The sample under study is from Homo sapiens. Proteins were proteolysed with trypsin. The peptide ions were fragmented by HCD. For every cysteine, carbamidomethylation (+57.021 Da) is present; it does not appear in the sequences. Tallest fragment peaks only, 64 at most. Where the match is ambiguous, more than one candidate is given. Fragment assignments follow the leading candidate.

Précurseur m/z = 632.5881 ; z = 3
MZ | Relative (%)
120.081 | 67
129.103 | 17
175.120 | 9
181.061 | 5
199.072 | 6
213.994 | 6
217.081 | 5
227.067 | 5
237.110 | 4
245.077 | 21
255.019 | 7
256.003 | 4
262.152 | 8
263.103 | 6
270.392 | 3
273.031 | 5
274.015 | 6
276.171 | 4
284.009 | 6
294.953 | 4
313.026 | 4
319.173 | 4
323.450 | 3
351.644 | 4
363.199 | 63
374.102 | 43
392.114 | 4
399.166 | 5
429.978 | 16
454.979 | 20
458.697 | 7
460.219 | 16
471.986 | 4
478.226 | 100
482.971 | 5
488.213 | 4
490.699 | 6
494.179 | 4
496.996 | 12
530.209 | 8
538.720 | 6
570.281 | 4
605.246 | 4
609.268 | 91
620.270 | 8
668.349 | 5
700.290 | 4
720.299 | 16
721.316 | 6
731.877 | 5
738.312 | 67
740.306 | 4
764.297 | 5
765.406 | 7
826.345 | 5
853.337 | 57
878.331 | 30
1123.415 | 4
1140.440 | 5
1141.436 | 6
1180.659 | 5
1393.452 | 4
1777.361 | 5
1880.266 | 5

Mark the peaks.
120.081: F immonium, 175.120: y1, 217.081: a2, 227.067: b2-H2O, 245.077: b2, 262.152: y2, 263.103: int(FD), 276.171: int(FK), 363.199: y3, 374.102: b3-H2O, 392.114: b3, 460.219: y4-H2O, 478.226: y4, 609.268: y5, 720.299: y6-H2O, 738.312: y6, 764.297: b6-H2O, 826.345: y13^2+, 853.337: y7, 878.331: b7-H2O, 1140.440: b9-H2O, 1141.436: b9-H2O isotope

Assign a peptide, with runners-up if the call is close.
EDM[+15.9949]FKDNFDEMDTSR 0.99

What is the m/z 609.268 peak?
m/z 609.268 is labelled y5, which refers to the last 5 residues (MDTSR), charge 1+.

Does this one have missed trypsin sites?
Number missed: 1, directly after K5.

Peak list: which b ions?
b2 and b3.